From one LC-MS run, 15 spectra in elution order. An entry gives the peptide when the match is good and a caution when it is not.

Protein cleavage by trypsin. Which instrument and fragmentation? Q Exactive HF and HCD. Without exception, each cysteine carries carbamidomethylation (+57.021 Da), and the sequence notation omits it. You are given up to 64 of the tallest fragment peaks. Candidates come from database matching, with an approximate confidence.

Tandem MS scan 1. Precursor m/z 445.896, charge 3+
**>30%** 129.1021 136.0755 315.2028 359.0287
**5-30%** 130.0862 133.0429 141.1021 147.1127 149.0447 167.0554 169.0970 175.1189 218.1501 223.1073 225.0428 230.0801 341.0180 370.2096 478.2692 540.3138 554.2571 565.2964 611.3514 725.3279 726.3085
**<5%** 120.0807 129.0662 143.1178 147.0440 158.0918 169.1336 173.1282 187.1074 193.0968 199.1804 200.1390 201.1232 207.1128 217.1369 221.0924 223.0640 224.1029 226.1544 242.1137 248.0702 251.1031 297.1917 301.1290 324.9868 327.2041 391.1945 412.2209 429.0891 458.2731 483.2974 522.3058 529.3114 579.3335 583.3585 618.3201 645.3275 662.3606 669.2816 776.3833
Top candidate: KPGSIGACSYPAK
Assignment confidence: 0.99
Elemental formula: C58H94N16O18S | Monoisotopic mass: 1334.6653 Da
Identified fragments: immonium Y = 136.0755 | y_3 = 315.2028 | y_1-H2O = 129.1021 | immonium C(cam) = 133.0429 | y_1 = 147.1127 | b_6 = 540.3138 | y_1-NH3 = 130.0862 | b_7 = 611.3514 | y_5 = 565.2964 | y_2 = 218.1501 | y_6 = 725.3279 | y_4 = 478.2692 | internal PA = 169.0970 | internal SY-CO = 223.1073 | internal PA-CO = 141.1021 | b_4 = 370.2096 | internal PGS = 242.1137 | y_2-NH3 = 201.1232 | internal GA = 129.0662 | b_5 = 483.2974 | a_7 = 583.3585 | internal PGSIG = 412.2209 | y_3-H2O = 297.1917 | b_6-H2O = 522.3058 | b_2 = 226.1544 | internal CS = 248.0702 | y_2-H2O = 200.1390 | internal PGS-H2O = 224.1029 | internal SY = 251.1031

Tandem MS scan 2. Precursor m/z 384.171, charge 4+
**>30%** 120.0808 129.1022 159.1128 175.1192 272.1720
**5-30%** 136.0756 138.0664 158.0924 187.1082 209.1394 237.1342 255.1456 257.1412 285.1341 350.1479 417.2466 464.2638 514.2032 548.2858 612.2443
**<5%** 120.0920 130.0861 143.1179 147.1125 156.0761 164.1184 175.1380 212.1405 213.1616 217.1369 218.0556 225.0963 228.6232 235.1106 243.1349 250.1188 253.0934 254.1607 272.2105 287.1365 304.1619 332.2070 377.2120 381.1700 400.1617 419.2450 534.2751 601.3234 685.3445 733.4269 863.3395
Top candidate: HFNDHPDHFDPR
Assignment confidence: 0.99
Elemental formula: C68H88N22O20 | Monoisotopic mass: 1532.6545 Da
Identified fragments: y_2 = 272.1720 | immonium F = 120.0808 | y_1 = 175.1192 | b_4 = 514.2032 | b_2 = 285.1341 | a_2 = 257.1412 | y_2-NH3 = 255.1456 | y_1-NH3 = 158.0924 | internal DHP = 350.1479 | internal PDHFD = 612.2443 | internal DH = 253.0934 | internal DHF = 400.1617 | y_2-H2O = 254.1607 | b_7 = 863.3395 | internal DH-CO = 225.0963 | b_3-H2O = 381.1700
Likely co-fragmented peptide: HVLNHMIER, 3+, precursor 383.54. Ions: b_2 = 237.1342 | y_2 = 304.1619 | y_3 = 417.2466 | b_4 = 464.2638 | y_4 = 548.2858 | b_5 = 601.3234 | y_5 = 685.3445

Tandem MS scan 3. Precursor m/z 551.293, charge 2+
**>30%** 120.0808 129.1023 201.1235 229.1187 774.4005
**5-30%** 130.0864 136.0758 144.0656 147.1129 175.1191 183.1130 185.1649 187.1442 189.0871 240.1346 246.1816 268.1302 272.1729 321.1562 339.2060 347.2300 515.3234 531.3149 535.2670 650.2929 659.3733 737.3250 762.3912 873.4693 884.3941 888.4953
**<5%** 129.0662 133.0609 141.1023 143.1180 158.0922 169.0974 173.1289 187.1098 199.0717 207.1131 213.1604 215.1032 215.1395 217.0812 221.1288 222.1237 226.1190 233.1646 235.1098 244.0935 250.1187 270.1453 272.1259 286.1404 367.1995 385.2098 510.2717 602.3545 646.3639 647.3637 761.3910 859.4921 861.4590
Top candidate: DLVDGAPSTVK
Assignment confidence: 0.99
Elemental formula: C47H80N12O18 | Monoisotopic mass: 1100.5714 Da
Identified fragments: a_2 = 201.1235 | y_1-H2O = 129.1023 | b_2 = 229.1187 | y_8 = 774.4005 | y_5 = 531.3149 | y_7 = 659.3733 | y_1 = 147.1129 | y_9 = 873.4693 | y_1-NH3 = 130.0864 | internal ST = 189.0871 | internal LV-CO = 185.1649 | internal PST-H2O = 268.1302 | y_3 = 347.2300 | y_2 = 246.1816 | internal AP = 169.0974 | internal VD-CO = 187.1098 | internal DGA = 244.0935 | internal AP-CO = 141.1023 | internal VD = 215.1032 | internal PST = 286.1404 | internal GA = 129.0662 | y_6 = 602.3545 | internal GAP = 226.1190 | internal LV = 213.1604 | internal LVDG = 385.2098 | internal VDG = 272.1259

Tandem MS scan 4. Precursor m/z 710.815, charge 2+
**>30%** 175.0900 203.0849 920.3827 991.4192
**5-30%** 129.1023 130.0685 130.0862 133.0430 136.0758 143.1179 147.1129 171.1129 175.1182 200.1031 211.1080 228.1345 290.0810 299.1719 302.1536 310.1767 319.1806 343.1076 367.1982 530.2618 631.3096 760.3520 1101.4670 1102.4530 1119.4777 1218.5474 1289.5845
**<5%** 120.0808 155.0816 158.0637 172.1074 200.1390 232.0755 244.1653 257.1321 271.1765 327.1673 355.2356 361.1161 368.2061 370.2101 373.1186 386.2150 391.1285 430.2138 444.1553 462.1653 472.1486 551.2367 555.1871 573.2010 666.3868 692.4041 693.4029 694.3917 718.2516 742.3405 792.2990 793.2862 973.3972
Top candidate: MAVQACETYGYK
Assignment confidence: 0.99
Elemental formula: C61H93N15O20S2 | Monoisotopic mass: 1419.6163 Da
Identified fragments: b_2 = 203.0849 | y_8 = 991.4192 | a_2 = 175.0900 | y_7 = 920.3827 | y_9-NH3 = 1102.4530 | y_9 = 1119.4777 | y_3 = 367.1982 | internal VQ = 228.1345 | b_3 = 302.1536 | y_4 = 530.2618 | y_5 = 631.3096 | y_1 = 147.1129 | y_6 = 760.3520 | internal AV-CO = 143.1179 | y_1-H2O = 129.1023 | y_10 = 1218.5474 | immonium Y = 136.0758 | internal AVQ = 299.1719 | y_1-NH3 = 130.0862 | y_2 = 310.1767 | internal AV = 171.1129 | internal ACE-H2O = 343.1076 | immonium C(cam) = 133.0430 | y_9-H2O = 1101.4670 | y_11 = 1289.5845 | internal QA = 200.1031 | internal CE = 290.0810 | internal CET = 391.1285 | y_9-H2O++ = 551.2367 | internal AC = 232.0755 | internal CET-H2O = 373.1186 | internal QA-CO = 172.1074 | y_6-H2O = 742.3405 | b_4 = 430.2138 | internal ACET = 462.1653 | internal AVQA = 370.2101 | internal ACE = 361.1161 | internal VQ-CO = 200.1390

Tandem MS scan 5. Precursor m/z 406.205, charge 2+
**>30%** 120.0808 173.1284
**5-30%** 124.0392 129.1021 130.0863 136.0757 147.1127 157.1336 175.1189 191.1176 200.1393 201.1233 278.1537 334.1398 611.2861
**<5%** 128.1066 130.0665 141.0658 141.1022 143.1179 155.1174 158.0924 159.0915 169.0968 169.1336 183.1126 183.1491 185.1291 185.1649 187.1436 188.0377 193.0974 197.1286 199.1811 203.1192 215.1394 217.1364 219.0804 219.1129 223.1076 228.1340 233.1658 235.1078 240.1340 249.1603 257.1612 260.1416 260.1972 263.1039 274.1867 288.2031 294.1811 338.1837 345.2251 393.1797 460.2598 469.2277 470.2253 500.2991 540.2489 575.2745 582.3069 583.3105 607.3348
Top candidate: SLAFDMK
Assignment confidence: 0.99
Elemental formula: C36H58N8O11S | Monoisotopic mass: 810.3946 Da
Identified fragments: a_2 = 173.1284 | immonium F = 120.0808 | y_1-H2O = 129.1021 | y_1 = 147.1127 | y_2 = 278.1537 | internal AFD = 334.1398 | b_2 = 201.1233 | y_5 = 611.2861 | y_1-NH3 = 130.0863 | internal LA-CO = 157.1336 | internal AF-CO = 191.1176 | b_2-H2O = 183.1126 | y_3 = 393.1797 | y_4 = 540.2489 | internal AF = 219.1129 | internal LA = 185.1291 | internal FD = 263.1039 | y_2-H2O = 260.1416 | internal FD-CO = 235.1078

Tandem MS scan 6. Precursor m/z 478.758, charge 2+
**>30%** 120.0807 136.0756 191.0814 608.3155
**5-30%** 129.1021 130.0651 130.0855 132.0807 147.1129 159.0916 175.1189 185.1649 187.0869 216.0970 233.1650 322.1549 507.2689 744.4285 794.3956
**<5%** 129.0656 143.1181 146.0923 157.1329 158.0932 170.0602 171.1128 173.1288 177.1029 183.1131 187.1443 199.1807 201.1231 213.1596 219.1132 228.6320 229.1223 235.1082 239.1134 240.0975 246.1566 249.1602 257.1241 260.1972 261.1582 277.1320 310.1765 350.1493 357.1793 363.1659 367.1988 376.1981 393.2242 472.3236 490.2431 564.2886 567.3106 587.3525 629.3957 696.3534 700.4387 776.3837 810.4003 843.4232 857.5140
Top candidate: IFESLGYK
Assignment confidence: 0.95
Elemental formula: C46H69N9O13 | Monoisotopic mass: 955.5015 Da
Identified fragments: immonium Y = 136.0756 | immonium F = 120.0807 | y_1 = 147.1129 | y_1-H2O = 129.1021 | a_2 = 233.1650 | y_1-NH3 = 130.0855 | y_6 = 696.3534 | y_7 = 843.4232 | y_5 = 567.3106 | b_2 = 261.1582 | y_2 = 310.1765 | b_7 = 810.4003 | y_3 = 367.1988
Likely co-fragmented peptide: YWTNFAR, 2+, precursor 479.23. Ions: y_1 = 175.1189 | y_2 = 246.1566 | b_2 = 350.1493 | y_3 = 393.2242 | y_4 = 507.2689 | y_5 = 608.3155 | y_6 = 794.3956

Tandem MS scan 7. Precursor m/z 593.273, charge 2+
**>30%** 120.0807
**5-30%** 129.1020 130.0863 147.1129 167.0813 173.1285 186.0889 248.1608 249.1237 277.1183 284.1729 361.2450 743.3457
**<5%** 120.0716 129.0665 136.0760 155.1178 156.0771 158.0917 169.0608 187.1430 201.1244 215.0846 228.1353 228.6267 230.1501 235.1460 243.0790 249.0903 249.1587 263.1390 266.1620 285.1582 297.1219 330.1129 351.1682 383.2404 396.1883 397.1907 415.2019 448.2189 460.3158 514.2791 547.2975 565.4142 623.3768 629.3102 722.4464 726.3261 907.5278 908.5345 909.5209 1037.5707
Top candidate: [-17.0265]-QMSINDMVHK
Assignment confidence: 0.90
Elemental formula: C49H80N14O16S2 | Monoisotopic mass: 1184.5318 Da
Identified fragments: y_1 = 147.1129 | y_1-H2O = 129.1020 | y_2 = 284.1729 | y_1-NH3 = 130.0863 | y_6 = 743.3457 | y_2-H2O = 266.1620 | a_2 = 215.0846 | y_6-NH3 = 726.3261 | b_3 = 330.1129 | y_3 = 383.2404 | y_5 = 629.3102 | y_4 = 514.2791 | b_2 = 243.0790

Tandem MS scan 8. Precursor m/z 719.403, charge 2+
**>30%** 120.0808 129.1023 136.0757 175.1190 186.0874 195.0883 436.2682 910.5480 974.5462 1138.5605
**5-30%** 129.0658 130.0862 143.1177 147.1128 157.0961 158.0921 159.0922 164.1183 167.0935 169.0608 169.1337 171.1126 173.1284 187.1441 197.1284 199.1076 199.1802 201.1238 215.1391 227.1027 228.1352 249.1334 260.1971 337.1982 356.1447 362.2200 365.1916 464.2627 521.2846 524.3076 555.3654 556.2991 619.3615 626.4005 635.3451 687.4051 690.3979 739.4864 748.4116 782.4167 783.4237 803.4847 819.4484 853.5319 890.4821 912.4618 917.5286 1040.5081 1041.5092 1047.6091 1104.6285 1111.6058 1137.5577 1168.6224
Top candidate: VGIGHGNLAAM[+15.9949]LLR
Assignment confidence: 0.50
Runners-up: VGLGHGNLAAM[+15.9949]LLR [0.50]
Identified fragments for the first candidate: y_9-CH4SO = 910.5480 | y_1 = 175.1190 | y_9 = 974.5462 | a_2 = 129.1023 | a_5 = 436.2682 | y_6-CH4SO = 626.4005 | b_5 = 464.2627 | y_6 = 690.3979 | y_8-CH4SO = 853.5319 | precursor-CH4SO++ = 687.4051 | y_11-CH4SO = 1104.6285 | y_8 = 917.5286 | y_7-CH4SO = 739.4864 | y_10-CH4SO = 1047.6091 | y_1-NH3 = 158.0921 | y_5-CH4SO = 555.3654 | b_2 = 157.0961 | internal GIGH = 365.1916 | y_7 = 803.4847 | y_5 = 619.3615 | b_6 = 521.2846 | internal GIG = 228.1352 | b_8 = 748.4116 | b_9 = 819.4484 | b_10 = 890.4821 | y_11 = 1168.6224 | y_10 = 1111.6058

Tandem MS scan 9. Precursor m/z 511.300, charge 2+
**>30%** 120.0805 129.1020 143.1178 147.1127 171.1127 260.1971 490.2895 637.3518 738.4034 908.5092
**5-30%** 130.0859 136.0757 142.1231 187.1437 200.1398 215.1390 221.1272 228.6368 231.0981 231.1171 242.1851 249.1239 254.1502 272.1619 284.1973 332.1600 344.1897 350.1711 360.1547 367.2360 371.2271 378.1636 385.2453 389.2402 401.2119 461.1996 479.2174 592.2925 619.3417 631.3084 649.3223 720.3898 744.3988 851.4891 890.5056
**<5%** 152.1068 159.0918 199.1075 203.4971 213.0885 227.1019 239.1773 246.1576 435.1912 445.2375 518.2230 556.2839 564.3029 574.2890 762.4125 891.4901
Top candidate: LGLTFTEIK
Assignment confidence: 0.99
Elemental formula: C48H80N10O14 | Monoisotopic mass: 1020.5855 Da
Identified fragments: b_2 = 171.1127 | a_2 = 143.1178 | y_6 = 738.4034 | y_1 = 147.1127 | immonium F = 120.0805 | y_2 = 260.1971 | y_8 = 908.5092 | y_5 = 637.3518 | y_1-H2O = 129.1020 | y_4 = 490.2895 | y_1-NH3 = 130.0859 | internal LT-CO = 187.1437 | internal TF = 249.1239 | internal LT = 215.1390 | internal FTE = 378.1636 | y_3-H2O = 371.2271 | y_7 = 851.4891 | internal TFTE = 479.2174 | internal TF-CO = 221.1272 | internal GLT = 272.1619 | y_3 = 389.2402 | internal TE = 231.0981 | internal FTE-H2O = 360.1547 | internal GLT-H2O = 254.1502 | internal TFT = 350.1711 | b_3 = 284.1973 | internal TFT-H2O = 332.1600 | y_8-H2O = 890.5056 | b_7-H2O = 744.3988 | b_4-H2O = 367.2360 | y_5-H2O = 619.3417 | y_6-H2O = 720.3898 | b_4 = 385.2453 | y_2-H2O = 242.1851 | y_8-NH3 = 891.4901 | internal TE-H2O = 213.0885

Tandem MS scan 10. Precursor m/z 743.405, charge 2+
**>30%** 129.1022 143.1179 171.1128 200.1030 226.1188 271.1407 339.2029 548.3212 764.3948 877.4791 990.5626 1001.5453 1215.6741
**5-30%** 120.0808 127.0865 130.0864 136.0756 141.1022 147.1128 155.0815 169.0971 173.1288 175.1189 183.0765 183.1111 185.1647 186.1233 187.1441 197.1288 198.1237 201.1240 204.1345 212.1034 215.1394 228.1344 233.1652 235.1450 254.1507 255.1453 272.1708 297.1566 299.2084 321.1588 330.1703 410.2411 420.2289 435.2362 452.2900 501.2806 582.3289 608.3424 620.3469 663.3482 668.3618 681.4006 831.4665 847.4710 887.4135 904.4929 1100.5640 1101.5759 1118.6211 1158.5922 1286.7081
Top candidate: AQAPQLITDIYPR
Assignment confidence: 0.99
Elemental formula: C67H108N18O20 | Monoisotopic mass: 1484.7987 Da
Identified fragments: b_2 = 200.1030 | y_10 = 1215.6741 | internal PQ = 226.1188 | y_8 = 990.5626 | y_6 = 764.3948 | y_7 = 877.4791 | y_4 = 548.3212 | internal PQL = 339.2029 | b_3 = 271.1407 | b_2-NH3 = 183.0765 | immonium Y = 136.0756 | y_11 = 1286.7081 | y_2 = 272.1708 | y_1 = 175.1189 | y_9 = 1118.6211 | internal IT-CO = 187.1441 | y_3 = 435.2362 | y_5 = 663.3482 | internal IT = 215.1394 | internal PQ-CO = 198.1237 | y_10++ = 608.3424 | internal APQL = 410.2411 | y_2-NH3 = 255.1453 | internal QAP = 297.1566 | internal AP-CO = 141.1022 | internal PQLI = 452.2900 | internal AP = 169.0971 | internal IT-H2O = 197.1288 | internal PQLITD = 668.3618

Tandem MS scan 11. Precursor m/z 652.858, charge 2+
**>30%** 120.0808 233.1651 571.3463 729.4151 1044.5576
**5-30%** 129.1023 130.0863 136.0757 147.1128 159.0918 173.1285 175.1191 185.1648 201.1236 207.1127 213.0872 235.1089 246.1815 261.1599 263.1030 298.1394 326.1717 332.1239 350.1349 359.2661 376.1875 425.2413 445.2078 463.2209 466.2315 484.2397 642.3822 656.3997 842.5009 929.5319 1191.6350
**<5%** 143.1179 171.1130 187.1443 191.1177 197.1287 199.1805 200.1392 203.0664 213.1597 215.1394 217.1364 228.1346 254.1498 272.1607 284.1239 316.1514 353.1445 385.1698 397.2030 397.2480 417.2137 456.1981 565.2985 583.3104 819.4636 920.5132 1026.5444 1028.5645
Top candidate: LFDSLSAPDLVK
Assignment confidence: 0.99
Elemental formula: C60H97N13O19 | Monoisotopic mass: 1303.7024 Da
Identified fragments: immonium F = 120.0808 | a_2 = 233.1651 | y_7 = 729.4151 | y_5 = 571.3463 | y_10 = 1044.5576 | b_2 = 261.1599 | y_1-H2O = 129.1023 | y_9 = 929.5319 | internal PDL = 326.1717 | y_1 = 147.1128 | y_6 = 642.3822 | y_8 = 842.5009 | internal PD = 213.0872 | b_3 = 376.1875 | internal FD = 263.1030 | internal PDLV = 425.2413 | y_1-NH3 = 130.0863 | internal LV-CO = 185.1648 | y_3 = 359.2661 | internal FDS = 350.1349 | y_11 = 1191.6350 | internal FDS-H2O = 332.1239 | internal SL = 201.1236 | y_2 = 246.1815 | internal DSL-H2O = 298.1394 | internal SL-CO = 173.1285 | b_4-H2O = 445.2078 | internal FD-CO = 235.1089 | b_4 = 463.2209 | internal DS = 203.0664 | internal LSA-H2O = 254.1498 | internal LV = 213.1597 | internal APD = 284.1239 | y_10-H2O = 1026.5444 | internal LSA = 272.1607 | internal DSL = 316.1514

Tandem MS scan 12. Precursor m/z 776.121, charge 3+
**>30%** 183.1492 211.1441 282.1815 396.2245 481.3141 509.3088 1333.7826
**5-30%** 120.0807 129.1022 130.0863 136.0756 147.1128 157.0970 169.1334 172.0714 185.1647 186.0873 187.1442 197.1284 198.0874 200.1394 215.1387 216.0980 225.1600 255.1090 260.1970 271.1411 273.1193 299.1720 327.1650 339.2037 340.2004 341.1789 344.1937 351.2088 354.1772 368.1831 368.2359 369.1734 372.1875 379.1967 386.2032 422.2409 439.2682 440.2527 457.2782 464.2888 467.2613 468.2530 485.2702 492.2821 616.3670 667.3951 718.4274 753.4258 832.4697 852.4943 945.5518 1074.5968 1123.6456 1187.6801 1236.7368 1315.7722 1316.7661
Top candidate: VGNTLPLANIPLGTLVHNIELK
Assignment confidence: 0.99
Elemental formula: C106H180N28O30 | Monoisotopic mass: 2325.3420 Da
Identified fragments: y_12 = 1333.7826 | internal PLAN = 396.2245 | internal PLANI = 509.3088 | internal PLA = 282.1815 | internal GNT-H2O = 255.1090 | b_4-H2O = 354.1772 | a_2 = 129.1022 | y_6 = 753.4258 | internal GNT = 273.1193 | b_4 = 372.1875 | b_5-H2O = 467.2613 | b_3 = 271.1411 | a_5 = 457.2782 | y_10 = 1123.6456 | internal LAN = 299.1720 | y_1 = 147.1128 | y_2 = 260.1970 | y_12-NH3 = 1316.7661 | y_7 = 852.4943 | internal GNTL = 386.2032 | b_5 = 485.2702 | y_5 = 616.3670 | b_2 = 157.0970 | y_12++ = 667.3951 | y_12-H2O = 1315.7722 | a_4 = 344.1937 | y_11 = 1236.7368 | y_1-NH3 = 130.0863

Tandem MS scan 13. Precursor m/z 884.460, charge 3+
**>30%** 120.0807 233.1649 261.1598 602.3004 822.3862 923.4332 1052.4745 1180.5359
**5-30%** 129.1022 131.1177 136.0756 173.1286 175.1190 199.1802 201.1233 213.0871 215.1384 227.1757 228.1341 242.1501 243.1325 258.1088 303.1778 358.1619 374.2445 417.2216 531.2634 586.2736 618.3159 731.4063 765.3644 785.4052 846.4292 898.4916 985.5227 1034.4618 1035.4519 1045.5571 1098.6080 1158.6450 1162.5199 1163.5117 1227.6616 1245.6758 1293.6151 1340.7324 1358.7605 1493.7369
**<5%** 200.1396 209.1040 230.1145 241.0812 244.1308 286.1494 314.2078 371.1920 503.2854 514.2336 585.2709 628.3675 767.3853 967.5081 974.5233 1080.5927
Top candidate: FILEDLDKAISLLQETGYANNQR
Assignment confidence: 0.99
Elemental formula: C117H187N31O39 | Monoisotopic mass: 2650.3602 Da
Identified fragments: a_2 = 233.1649 | y_7 = 822.3862 | y_8 = 923.4332 | immonium F = 120.0807 | b_2 = 261.1598 | y_9 = 1052.4745 | y_5 = 602.3004 | y_10 = 1180.5359 | immonium Y = 136.0756 | y_6 = 765.3644 | y_4 = 531.2634 | y_1 = 175.1190 | internal LQ = 242.1501 | y_10-NH3 = 1163.5117 | b_9 = 1045.5571 | internal QE = 258.1088 | internal IS = 201.1233 | b_11 = 1245.6758 | b_11-H2O = 1227.6616 | b_10 = 1158.6450 | y_3 = 417.2216 | internal LED = 358.1619 | y_11 = 1293.6151 | b_3 = 374.2445 | y_13 = 1493.7369 | internal LE = 243.1325 | internal IS-CO = 173.1286 | b_5 = 618.3159 | y_2 = 303.1778 | b_12 = 1358.7605 | y_9-H2O = 1034.4618 | y_10-H2O = 1162.5199 | b_7 = 846.4292 | internal IL-CO = 199.1802 | y_9-NH3 = 1035.4519 | internal LE-CO = 215.1384 | internal IL = 227.1757 | internal KA = 200.1396 | y_5-NH3 = 585.2709 | internal DK = 244.1308 | b_4 = 503.2854 | y_4-NH3 = 514.2336 | internal LQE = 371.1920 | internal ISL = 314.2078 | y_2-NH3 = 286.1494 | internal QE-CO = 230.1145 | b_8 = 974.5233

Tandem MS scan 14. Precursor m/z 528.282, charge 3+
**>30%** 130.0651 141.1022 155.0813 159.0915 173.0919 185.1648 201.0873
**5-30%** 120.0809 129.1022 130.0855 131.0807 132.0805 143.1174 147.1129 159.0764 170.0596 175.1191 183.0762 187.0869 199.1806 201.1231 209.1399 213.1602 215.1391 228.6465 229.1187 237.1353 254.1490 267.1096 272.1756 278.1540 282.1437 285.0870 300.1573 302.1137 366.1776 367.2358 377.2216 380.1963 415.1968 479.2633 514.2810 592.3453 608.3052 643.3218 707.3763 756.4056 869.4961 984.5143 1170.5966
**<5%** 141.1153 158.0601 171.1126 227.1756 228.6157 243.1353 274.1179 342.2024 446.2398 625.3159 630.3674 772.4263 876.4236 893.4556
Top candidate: EAVIWDILEHVMK
Assignment confidence: 0.99
Elemental formula: C73H115N17O20S | Monoisotopic mass: 1581.8225 Da
Identified fragments: immonium W = 159.0915 | a_2 = 173.0919 | internal VI-CO = 185.1648 | b_2 = 201.0873 | b_2-H2O = 183.0762 | internal WD = 302.1137 | y_1 = 147.1129 | internal DI-CO = 201.1231 | y_6 = 756.4056 | y_8 = 984.5143 | y_1-NH3 = 130.0855 | y_1-H2O = 129.1022 | y_4 = 514.2810 | y_2 = 278.1540 | y_5 = 643.3218 | internal IWD = 415.1968 | internal AV-CO = 143.1174 | b_3 = 300.1573 | internal IL-CO = 199.1806 | y_7 = 869.4961 | internal LEH = 380.1963 | b_3-H2O = 282.1437 | internal HV = 237.1353 | internal EHV = 366.1776 | internal EH = 267.1096 | y_3 = 377.2216 | internal VI = 213.1602 | internal LEHV = 479.2633 | y_9 = 1170.5966 | internal DI = 229.1187 | internal LE-CO = 215.1391 | internal HV-CO = 209.1399 | y_5-H2O = 625.3159 | internal AV = 171.1126 | internal LE = 243.1353 | internal IL = 227.1756 | internal WD-CO = 274.1179 | internal DIL = 342.2024

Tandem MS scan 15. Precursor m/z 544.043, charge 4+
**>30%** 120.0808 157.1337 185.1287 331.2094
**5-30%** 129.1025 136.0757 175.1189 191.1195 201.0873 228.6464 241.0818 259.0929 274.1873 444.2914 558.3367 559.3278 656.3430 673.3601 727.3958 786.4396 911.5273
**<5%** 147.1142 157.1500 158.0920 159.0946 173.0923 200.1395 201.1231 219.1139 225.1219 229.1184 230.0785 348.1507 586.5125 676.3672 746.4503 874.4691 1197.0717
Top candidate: ALVDKLAAEFAEELDNLGVR
Assignment confidence: 0.60
Runners-up: AIVDKLAAEFAEELDNLGVR [0.30]
Identified fragments for the first candidate: immonium F = 120.0808 | a_2 = 157.1337 | y_3 = 331.2094 | b_2 = 185.1287 | y_1 = 175.1189 | y_6 = 673.3601 | y_5 = 558.3367 | internal AE = 201.0873 | b_9 = 911.5273 | y_4 = 444.2914 | internal EE-H2O = 241.0818 | y_7 = 786.4396 | y_6-NH3 = 656.3430 | internal EE = 259.0929 | y_2 = 274.1873 | internal FA-CO = 191.1195 | internal AE-CO = 173.0923 | y_1-NH3 = 158.0920 | internal FA = 219.1139 | internal LD = 229.1184 | internal LD-CO = 201.1231 | internal DN = 230.0785